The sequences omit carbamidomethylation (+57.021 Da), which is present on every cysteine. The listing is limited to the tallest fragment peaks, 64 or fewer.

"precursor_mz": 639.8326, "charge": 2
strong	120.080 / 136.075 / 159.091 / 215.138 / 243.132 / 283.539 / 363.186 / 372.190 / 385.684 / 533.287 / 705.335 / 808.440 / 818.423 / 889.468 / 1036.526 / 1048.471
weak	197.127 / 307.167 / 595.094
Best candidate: EIFALGDAVSEK (confidence 99%)
Elemental formula: C57H91N13O20; Error: +0.2 ppm; Bonds covered: 6 of 11; Protein's organism: Caenorhabditis elegans; Observed mass: 1277.651 Da; Residues the ladder does not order: E1-I2, G6-D7, A8-V9, S10-K12
Marked peaks:
immonium F: 120.08
a2: 215.14
b2: 243.13
y3: 363.19
b3-H2O: 372.19
y5: 533.29
y7: 705.34
y8: 818.42
y9: 889.47
y10: 1036.53

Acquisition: Sample source (organism): Caenorhabditis elegans. Recorded for this sample: material: embryos; treatment: heat stress (26 °C); extract: GFP-Trap immunoprecipitation. Proteins were proteolysed with trypsin. Acquisition: HCD on Orbitrap Exploris 480.